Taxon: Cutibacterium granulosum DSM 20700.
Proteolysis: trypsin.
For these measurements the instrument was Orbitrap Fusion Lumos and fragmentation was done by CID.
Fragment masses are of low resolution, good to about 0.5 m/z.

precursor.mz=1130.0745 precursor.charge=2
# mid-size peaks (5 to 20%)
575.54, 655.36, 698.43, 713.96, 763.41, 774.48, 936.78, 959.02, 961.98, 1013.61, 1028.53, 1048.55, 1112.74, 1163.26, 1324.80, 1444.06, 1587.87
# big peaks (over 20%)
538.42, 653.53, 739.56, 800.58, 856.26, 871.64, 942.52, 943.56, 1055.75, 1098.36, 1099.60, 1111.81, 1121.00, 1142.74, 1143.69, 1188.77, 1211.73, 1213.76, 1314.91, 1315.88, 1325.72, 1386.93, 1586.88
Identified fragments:
538.42 → y(4)
653.53 → y(5)
655.36 → b(6)-18
800.58 → y(6)
871.64 → y(7)
942.52 → y(8)
943.56 → y(8) isotope
1028.53 → b(11)-18
1055.75 → y(9)
1121.00 → precursor-18^2+
1142.74 → y(10)
1143.69 → y(10) isotope
1213.76 → y(11)
1314.91 → y(12)
1315.88 → y(12) isotope
1586.88 → y(16)
1587.87 → y(16) isotope
Call: [Gln->pyro-Glu]-QIITSM[Oxidation]GSGATASLAAFDHLIR
How sure: 0.90
Chemical formula: C98H159N27O32S
Calculated mass: 2258.1365 Da
Matched intensity: 52%
Backbone bonds with an ion: 10 of 21
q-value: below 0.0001
Order not fixed by the main ion series: Q1-M6, G7-A10, H19-R22